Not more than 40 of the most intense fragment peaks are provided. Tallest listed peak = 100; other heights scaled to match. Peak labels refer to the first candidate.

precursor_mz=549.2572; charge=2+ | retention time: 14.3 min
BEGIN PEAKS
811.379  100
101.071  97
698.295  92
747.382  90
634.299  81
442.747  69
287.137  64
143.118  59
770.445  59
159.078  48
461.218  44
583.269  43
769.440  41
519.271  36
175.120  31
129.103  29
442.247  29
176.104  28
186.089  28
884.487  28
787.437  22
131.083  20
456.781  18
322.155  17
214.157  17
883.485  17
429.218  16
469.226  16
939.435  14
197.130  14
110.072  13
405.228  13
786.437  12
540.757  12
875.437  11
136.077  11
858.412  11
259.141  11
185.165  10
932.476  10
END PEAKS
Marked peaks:
  175.12 y1
  322.16 y2
  469.23 y3
  583.27 y4
  698.30 y5
  811.38 y6
  939.44 y7
  159.08 b2
  287.14 b3
  405.23 y3-CH4SO
  519.27 y4-CH4SO
  634.30 y5-CH4SO
  747.38 y6-CH4SO
  875.44 y7-CH4SO
  461.22 y7-H2O++
  131.08 a2
  259.14 a3
  101.07 Q immonium
Best hit: TGQLDNFM[+15.9949]R (firm)
Precursor mass error: +2.5 ppm; Share of listed intensity explained: 60%; Cleavages seen: 7 of 8; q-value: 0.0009; Source protein: Large ribosomal subunit protein uL29 (rpmC, A0A8S0W6U4); Neutral mass: 1096.500 Da; Residues the ladder does not order: T1-G2

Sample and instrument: Sampled organism(s): Acididesulfobacillus acetoxydans. Sample details: strain: DSM 29876; material: cells; medium: anoxic basal medium with glycerol and yeast extract; time: mid-exponential phase; treatment: sulfate as electron acceptor (20 mM sulfate). The digest was prepared with trypsin. These are HCD spectra acquired on Orbitrap Exploris 480.